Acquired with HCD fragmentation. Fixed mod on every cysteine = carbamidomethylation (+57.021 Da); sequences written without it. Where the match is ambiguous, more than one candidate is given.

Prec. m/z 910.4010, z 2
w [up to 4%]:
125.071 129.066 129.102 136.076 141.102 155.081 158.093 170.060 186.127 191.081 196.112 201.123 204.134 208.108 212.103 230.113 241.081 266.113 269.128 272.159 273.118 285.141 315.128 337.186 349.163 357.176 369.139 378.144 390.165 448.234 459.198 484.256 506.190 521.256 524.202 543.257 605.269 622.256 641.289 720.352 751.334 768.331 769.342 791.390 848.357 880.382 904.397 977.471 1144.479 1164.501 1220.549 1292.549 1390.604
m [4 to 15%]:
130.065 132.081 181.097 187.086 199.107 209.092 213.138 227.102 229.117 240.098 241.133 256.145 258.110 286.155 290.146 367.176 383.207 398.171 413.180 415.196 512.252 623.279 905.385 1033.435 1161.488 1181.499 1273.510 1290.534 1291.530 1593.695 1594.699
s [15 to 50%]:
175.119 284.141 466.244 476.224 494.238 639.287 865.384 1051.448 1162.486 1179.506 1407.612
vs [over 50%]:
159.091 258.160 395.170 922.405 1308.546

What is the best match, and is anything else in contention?
EPWVEQEGPEYWDR
Confidence: 99%

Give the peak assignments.
159.091: imm(W)
395.170: b3-H2O
922.405: y7
258.160: int WV-CO
1308.546: y10
175.119: y1
1051.448: y8
1179.506: y9
639.287: y4
865.384: y6
494.238: b4-H2O
476.224: y3
1162.486: y9-NH3
1407.612: y11
284.141: int PW
1291.530: y10-NH3
1290.534: y10-H2O
199.107: a2
227.102: b2
286.155: int WV
413.180: b3
415.196: int WVE
290.146: y2
623.279: b5-H2O
1033.435: y8-H2O
1594.699: y12 isotope
240.098: int EQ-H2O
512.252: b4
1593.695: y12
209.092: b2-H2O
256.145: int PW-CO
1161.488: y9-H2O
383.207: int PWV
1181.499: b10
258.110: int EQ
229.117: int VE
905.385: y7-NH3
641.289: b5
484.256: a4
357.176: int VEQ
390.165: int PEY
459.198: y3-NH3
880.382: b7-H2O
904.397: y7-H2O
158.093: y1-NH3
136.076: imm(Y)
201.123: int VE-CO
769.342: b6
273.118: y2-NH3
768.331: y5
622.256: y4-NH3
751.334: b6-H2O
1390.604: y11-NH3
848.357: y6-NH3
155.081: int GP
543.257: int WVEQ
315.128: int QEG
230.113: int EQ-CO

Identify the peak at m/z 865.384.
Peak m/z 865.384 -> y6: the last 6 residues (PEYWDR), charge 1+.

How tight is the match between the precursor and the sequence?
Calculated m/z 910.3997 implies an error of +1.4 ppm.

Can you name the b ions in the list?
b2, b3, b4, b5, b6 and b10.

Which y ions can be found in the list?
y1, y2, y3, y4, y5, y6, y7, y8, y9, y10, y11 and y12.